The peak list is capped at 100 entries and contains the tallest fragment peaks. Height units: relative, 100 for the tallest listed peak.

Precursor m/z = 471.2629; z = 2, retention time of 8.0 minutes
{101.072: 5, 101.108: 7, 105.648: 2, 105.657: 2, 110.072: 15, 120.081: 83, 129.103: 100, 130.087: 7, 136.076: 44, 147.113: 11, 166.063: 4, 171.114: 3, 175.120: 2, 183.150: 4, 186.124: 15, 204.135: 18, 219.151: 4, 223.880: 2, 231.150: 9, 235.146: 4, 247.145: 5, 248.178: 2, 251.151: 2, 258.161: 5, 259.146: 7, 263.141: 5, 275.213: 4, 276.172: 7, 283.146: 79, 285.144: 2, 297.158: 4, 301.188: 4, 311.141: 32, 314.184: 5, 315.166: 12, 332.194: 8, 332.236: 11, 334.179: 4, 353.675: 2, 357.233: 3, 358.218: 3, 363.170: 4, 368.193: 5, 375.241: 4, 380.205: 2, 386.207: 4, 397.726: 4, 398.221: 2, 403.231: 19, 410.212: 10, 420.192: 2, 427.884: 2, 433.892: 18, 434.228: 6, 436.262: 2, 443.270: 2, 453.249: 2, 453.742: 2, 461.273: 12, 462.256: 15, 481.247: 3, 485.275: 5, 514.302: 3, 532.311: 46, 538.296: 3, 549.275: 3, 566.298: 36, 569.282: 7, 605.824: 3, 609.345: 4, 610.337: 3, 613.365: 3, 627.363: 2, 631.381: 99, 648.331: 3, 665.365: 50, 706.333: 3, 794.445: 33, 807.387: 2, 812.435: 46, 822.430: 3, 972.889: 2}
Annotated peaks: 101.11 imm(K), 120.08 imm(F), 129.10 y1-H2O+, 130.09 y1-NH3+, 136.08 imm(Y), 147.11 y1+, 171.11 internal VA, 186.12 internal GK, 235.15 internal YV-CO, 263.14 internal YV, 275.21 y2+, 283.15 a2+, 297.16 internal EGK-H2O, 311.14 b2+, 315.17 internal EGK, 334.18 internal YVA, 386.21 internal AEGK, 397.73 y7++, 410.21 b3+, 453.25 a4+, 461.27 y4+, 462.26 p-H2O++, 481.25 b4+, 514.30 y5-H2O+, 532.31 y5+, 613.37 y6-H2O+, 631.38 y6+, 794.45 y7+
Assignment: FYVAEGKK, 99%
PTMs: none
Chemical formula: C45H68N10O12
Error: +10.0 ppm
Explained intensity: 63%
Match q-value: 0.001
Source protein: Tetratricopeptide repeat (DEACI_0240, A0A8S0WKU4)
Organism: Acididesulfobacillus acetoxydans
Neutral mass: 940.511 Da
Order not shown by the fragments: E5-G6

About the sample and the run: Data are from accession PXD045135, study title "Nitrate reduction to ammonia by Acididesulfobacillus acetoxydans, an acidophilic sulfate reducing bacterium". Species: Acididesulfobacillus acetoxydans. Experimental condition: strain: DSM 29876; material: cells; medium: anoxic basal medium with glycerol and yeast extract; time: mid-exponential phase; treatment: nitrate as electron acceptor (20 mM nitrate). Proteins were subjected to digestion with trypsin. Acquisition details: instrument Orbitrap Exploris 480, fragmentation HCD.